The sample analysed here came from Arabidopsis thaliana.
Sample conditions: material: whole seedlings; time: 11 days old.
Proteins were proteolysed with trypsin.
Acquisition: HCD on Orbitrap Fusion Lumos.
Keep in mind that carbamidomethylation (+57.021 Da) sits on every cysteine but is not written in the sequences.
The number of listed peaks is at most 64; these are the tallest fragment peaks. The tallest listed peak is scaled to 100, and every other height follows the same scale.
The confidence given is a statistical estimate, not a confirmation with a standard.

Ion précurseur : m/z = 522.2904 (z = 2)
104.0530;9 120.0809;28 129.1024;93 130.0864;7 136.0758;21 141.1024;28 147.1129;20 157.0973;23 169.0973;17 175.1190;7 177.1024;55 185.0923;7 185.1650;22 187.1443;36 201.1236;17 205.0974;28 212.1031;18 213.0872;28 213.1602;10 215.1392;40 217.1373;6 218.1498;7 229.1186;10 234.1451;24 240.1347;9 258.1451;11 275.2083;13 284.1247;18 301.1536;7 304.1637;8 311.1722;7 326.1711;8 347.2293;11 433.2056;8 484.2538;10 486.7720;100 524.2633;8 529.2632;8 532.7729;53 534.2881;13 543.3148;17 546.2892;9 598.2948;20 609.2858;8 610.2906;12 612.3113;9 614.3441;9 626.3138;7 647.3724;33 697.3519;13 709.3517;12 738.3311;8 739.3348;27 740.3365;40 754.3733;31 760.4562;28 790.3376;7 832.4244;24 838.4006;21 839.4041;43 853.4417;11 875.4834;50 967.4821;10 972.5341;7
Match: APDLSNVISK [99%]
Modifications: none
Molecular formula: C45H78N12O16
Monoisotopic mass: 1042.5659 Da
Precursor error: +0.4 ppm
Cleavages seen: 7 of 9
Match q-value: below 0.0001
Identified fragments:
y1	147.1129
y2	234.1451
y3	347.2293
y6	647.3724
y7	760.4562
y8	875.4834
y9	972.5341
y9(2+)	486.7720
b2	169.0973
b3	284.1247
b7	697.3519
y1-18	129.1024
y1-17	130.0864
y5-17	543.3148
a2	141.1024
internal SNV	301.1536
internal PDL	326.1711
internal PDLSNV	626.3138
Looks chimeric with: GVTLMPNVGYGSDKK (3+, m/z 522.60): b2 157.0973, b3 258.1451, y2 275.2083, y5 534.2881, y7 754.3733, y8 853.4417, y9 967.4821